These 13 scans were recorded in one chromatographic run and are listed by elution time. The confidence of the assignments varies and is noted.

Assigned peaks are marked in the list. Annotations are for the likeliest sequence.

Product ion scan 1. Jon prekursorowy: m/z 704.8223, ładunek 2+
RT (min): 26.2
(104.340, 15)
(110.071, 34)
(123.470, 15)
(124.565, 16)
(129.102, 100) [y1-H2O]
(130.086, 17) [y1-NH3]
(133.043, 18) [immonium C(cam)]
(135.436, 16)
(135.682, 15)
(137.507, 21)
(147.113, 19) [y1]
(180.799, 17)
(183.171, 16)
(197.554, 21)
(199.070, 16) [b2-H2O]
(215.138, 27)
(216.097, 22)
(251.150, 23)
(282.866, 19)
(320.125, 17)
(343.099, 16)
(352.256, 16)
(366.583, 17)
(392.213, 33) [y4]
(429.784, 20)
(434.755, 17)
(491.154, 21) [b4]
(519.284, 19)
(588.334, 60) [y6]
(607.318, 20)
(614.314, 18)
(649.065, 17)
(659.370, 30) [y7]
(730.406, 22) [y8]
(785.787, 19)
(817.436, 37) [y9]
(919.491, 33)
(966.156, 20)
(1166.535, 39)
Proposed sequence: [Acetyl]-SSNC[Carbamidomethyl]TSAAPVSASK, 99%

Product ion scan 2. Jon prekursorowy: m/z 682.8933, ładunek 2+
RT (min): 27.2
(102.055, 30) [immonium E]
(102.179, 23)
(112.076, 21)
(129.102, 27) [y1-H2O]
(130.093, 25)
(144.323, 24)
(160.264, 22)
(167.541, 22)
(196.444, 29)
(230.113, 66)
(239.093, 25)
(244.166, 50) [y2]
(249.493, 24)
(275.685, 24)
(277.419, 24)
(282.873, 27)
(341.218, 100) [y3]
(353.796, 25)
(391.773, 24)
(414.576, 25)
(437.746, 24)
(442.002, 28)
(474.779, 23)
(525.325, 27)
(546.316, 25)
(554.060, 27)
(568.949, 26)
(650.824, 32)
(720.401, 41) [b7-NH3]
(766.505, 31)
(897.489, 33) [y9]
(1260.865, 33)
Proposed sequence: KPLEPTASSLPPK, 90%

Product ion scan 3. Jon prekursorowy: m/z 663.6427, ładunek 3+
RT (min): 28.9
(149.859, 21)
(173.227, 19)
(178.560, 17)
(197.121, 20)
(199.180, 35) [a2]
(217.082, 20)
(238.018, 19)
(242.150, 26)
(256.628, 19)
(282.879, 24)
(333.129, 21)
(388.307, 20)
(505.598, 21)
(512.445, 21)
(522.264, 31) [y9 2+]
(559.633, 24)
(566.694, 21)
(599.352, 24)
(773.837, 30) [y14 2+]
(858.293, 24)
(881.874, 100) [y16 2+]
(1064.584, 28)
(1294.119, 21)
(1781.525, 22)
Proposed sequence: LLSEGDSEDSRDQPVEGR, 60% or another sequence or form, 40%

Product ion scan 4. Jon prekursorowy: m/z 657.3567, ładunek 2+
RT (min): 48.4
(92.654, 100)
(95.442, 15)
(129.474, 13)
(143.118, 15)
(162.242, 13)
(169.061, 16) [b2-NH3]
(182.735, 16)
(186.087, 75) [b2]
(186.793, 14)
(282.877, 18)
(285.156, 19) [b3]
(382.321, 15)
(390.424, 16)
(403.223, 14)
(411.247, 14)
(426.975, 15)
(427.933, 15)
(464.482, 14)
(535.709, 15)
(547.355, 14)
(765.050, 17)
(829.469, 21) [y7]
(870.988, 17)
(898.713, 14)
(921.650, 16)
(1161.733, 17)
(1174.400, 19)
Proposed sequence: GQVAELQEVNVK, 90%

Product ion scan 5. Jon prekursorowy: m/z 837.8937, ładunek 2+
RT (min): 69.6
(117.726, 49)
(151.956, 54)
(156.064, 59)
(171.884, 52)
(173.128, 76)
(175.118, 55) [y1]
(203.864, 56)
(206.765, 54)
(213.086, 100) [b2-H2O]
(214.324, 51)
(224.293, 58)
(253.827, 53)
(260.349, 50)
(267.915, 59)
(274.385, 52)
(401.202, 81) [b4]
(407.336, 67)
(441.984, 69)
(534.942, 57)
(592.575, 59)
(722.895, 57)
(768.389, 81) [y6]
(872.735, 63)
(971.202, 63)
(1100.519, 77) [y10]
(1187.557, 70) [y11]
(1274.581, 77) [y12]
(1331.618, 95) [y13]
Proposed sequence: [Acetyl]-TSLGSSSSSATEYTVR, 90%

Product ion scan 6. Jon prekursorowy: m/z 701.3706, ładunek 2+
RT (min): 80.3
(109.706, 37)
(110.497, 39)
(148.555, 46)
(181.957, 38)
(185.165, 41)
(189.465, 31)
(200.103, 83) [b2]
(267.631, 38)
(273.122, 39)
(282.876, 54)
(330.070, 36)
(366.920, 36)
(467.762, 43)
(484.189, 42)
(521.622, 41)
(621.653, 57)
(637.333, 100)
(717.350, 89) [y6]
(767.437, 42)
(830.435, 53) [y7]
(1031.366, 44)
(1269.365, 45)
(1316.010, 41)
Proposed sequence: AQATSLLGELNER, 90%

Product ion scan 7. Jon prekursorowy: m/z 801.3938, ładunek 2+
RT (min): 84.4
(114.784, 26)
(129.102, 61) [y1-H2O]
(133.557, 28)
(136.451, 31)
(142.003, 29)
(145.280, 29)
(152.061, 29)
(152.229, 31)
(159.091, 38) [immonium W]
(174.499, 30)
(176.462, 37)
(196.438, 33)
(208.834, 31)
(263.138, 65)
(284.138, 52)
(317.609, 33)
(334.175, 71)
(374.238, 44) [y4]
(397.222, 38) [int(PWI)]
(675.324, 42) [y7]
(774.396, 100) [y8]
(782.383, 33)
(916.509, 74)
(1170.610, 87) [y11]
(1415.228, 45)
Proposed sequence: EASGSPWIVEGDGGLK, 90%

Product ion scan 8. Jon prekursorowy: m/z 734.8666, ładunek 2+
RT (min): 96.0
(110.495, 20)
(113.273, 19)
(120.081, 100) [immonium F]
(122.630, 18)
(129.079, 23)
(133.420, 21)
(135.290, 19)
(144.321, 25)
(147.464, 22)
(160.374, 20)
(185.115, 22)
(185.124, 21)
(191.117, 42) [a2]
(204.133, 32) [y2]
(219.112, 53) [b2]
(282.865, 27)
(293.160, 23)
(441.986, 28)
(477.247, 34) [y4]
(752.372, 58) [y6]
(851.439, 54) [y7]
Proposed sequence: FAGQDVVFQC[Carbamidomethyl]LGK, 90%

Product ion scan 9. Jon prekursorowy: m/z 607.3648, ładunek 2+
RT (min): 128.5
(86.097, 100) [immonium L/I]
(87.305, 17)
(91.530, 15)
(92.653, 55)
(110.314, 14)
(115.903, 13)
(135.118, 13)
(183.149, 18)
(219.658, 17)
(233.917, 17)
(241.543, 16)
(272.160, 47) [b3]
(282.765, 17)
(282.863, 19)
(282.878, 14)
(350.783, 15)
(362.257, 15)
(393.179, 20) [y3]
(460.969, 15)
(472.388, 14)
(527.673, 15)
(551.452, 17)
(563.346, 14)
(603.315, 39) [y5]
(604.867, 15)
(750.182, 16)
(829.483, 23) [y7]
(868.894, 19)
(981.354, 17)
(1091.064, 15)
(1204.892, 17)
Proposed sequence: TGLILLPIMDK, 90%

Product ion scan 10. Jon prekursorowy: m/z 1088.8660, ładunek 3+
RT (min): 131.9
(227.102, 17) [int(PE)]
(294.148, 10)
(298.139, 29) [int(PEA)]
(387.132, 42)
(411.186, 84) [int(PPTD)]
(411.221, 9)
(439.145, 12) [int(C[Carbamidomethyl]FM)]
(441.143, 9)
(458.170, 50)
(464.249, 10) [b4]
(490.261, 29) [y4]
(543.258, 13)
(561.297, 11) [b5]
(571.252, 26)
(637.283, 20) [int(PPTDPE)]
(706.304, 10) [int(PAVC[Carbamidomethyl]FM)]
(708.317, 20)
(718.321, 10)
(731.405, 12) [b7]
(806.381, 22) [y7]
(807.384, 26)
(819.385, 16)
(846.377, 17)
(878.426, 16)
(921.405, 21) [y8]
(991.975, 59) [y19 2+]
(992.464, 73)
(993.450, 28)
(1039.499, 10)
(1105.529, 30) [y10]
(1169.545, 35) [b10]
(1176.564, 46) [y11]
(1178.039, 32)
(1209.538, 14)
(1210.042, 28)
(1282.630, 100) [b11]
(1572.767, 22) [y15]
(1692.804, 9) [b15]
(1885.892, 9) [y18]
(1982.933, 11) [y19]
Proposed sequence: KYTAPAVC[Carbamidomethyl]FMIPPTDPEAVAIADNMASQQK, 90%

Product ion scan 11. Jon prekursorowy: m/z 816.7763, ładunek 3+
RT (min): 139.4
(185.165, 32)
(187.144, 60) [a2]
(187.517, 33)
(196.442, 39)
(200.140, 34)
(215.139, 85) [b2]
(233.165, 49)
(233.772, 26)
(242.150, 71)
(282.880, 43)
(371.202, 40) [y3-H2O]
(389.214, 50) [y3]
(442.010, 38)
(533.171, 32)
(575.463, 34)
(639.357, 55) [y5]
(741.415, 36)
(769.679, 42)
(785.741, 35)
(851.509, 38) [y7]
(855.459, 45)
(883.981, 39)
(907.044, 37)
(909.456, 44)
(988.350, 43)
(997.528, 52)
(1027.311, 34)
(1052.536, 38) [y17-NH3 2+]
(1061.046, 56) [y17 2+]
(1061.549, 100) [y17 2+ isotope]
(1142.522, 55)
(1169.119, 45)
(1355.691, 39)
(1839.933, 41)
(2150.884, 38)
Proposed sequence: LTIQDLIERQEEEIVHLQNK, 90%

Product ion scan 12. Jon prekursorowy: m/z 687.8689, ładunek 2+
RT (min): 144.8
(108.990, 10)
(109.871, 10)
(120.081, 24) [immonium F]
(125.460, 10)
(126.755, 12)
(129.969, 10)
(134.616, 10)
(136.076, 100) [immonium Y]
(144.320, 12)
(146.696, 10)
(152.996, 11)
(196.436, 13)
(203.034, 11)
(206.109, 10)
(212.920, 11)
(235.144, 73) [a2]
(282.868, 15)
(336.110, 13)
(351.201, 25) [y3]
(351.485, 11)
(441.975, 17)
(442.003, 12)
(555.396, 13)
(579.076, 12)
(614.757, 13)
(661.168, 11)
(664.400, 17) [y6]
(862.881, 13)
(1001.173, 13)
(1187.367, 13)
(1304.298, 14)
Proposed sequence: YVFDSVLSIFGK, 60% or another sequence or form, 40%

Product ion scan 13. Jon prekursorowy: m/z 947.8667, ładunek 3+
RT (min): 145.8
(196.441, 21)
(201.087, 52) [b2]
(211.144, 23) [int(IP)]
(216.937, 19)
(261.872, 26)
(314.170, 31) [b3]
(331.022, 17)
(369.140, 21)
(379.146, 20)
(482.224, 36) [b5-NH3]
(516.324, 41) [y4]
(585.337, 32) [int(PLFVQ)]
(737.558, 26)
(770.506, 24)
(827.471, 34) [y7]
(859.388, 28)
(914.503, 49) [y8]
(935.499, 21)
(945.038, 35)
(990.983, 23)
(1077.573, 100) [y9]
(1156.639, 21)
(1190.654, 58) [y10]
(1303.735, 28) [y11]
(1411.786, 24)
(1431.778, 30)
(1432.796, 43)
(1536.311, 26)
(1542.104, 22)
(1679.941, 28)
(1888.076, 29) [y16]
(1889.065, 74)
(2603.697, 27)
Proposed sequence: AEIANLQTIPLFVQLLYSPVDNVKR, 90%

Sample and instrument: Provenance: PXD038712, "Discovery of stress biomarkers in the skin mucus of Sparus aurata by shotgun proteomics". Sample organism: Sparus aurata. Proteins were cut into peptides with trypsin. Note that the instrument was Q Exactive.